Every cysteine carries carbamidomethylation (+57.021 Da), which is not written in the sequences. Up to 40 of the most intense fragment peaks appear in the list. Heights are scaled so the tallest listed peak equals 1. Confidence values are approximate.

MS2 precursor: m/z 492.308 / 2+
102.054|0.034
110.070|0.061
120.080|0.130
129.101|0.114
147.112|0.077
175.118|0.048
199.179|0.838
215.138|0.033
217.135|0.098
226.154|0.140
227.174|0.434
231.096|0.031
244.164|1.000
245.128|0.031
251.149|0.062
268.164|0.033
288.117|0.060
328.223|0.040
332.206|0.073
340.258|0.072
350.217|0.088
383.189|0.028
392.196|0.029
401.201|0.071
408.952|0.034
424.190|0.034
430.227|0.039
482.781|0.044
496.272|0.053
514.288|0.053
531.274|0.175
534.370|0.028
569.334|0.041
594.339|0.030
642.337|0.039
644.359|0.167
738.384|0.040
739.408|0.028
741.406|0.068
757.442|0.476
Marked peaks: y1-18 = 129.101; y1 = 147.112; a2 = 199.179; int(LT) = 215.138; y2-18 = 226.154; b2 = 227.174; y2 = 244.164; int(TAD) = 288.117; int(LLT) = 328.223; b3 = 340.258; int(LTAD) = 401.201; y4 = 430.227; y5 = 531.274; y6 = 644.359; y7 = 757.442
Sequences that fit:
- LILLTADPK (high)
Calculated monoisotopic mass: 982.6063 Da
Matched intensity: 75%
Backbone bonds with an ion: 6 of 8
From protein: Adenylate kinase (Fjoh_3657, A5FDQ2)
Position in protein: 106-114
Organism: Flavobacterium johnsoniae
Neutral mass: 982.601 Da

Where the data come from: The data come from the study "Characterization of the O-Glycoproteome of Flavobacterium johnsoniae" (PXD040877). Source organism: Flavobacterium johnsoniae UW101. Recorded for this sample: strain: UW101; material: soluble fraction; extract: SDS-PAGE gel bands, trypsin digest. The peptides come from proteins digested with trypsin. MS used: Orbitrap Fusion Lumos.